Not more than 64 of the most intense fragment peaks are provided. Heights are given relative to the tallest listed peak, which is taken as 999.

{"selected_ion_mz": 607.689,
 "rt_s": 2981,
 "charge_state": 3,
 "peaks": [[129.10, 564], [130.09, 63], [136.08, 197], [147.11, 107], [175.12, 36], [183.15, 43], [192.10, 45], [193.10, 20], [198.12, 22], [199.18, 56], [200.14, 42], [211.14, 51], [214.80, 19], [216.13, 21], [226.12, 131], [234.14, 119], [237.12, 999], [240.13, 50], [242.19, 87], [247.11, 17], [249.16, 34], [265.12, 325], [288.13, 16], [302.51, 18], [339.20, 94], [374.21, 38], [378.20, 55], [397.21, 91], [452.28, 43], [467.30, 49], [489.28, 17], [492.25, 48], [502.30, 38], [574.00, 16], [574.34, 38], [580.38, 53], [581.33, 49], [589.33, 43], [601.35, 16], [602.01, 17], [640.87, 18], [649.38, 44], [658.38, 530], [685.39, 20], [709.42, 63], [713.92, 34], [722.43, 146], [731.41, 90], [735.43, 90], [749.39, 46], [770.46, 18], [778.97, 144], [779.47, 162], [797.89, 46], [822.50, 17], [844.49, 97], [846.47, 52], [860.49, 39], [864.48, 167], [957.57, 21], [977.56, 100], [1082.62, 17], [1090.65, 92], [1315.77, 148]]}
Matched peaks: {"y1": 147.11, "y2": 234.14, "y3": 397.21, "y6": 735.43, "y7": 864.48, "y8": 977.56, "y8 2+": 489.28, "y9": 1090.65, "y11": 1315.77, "y11 2+": 658.38, "y12 2+": 722.43, "y13 2+": 778.97, "y14 3+": 574.00, "b2": 265.12, "b3": 378.20, "b6": 731.41, "b7": 844.49, "b8": 957.57, "y1-H2O": 129.10, "y1-NH3": 130.09, "y2-H2O": 216.13, "y5-H2O": 589.33, "y7-H2O": 846.47, "y11-H2O 2+": 649.38, "y12-NH3 2+": 713.92, "y13-NH3 2+": 770.46, "b2-H2O": 247.11, "a2": 237.12, "p-NH3 3+": 602.01, "PL-CO internal": 183.15, "PQ-CO internal": 198.12, "PL internal": 211.14, "PQ internal": 226.12, "LK internal": 242.19, "PQL internal": 339.20, "PLY internal": 374.21, "PQLL internal": 452.28, "LKPQ internal": 467.30, "PQLLE internal": 581.33, "PQLLEK internal": 709.42, "Y immonium": 136.08, "y13 2+ M+1": 779.47}
Ranking:
* TYLKPQLLEKPLYSK, 0.99
Share of listed intensity explained: 88%
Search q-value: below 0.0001
Measured neutral mass: 1820.045 Da

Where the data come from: Organism(s): Nasonia vitripennis. enzyme=trypsin. Source instrument: Q Exactive HF.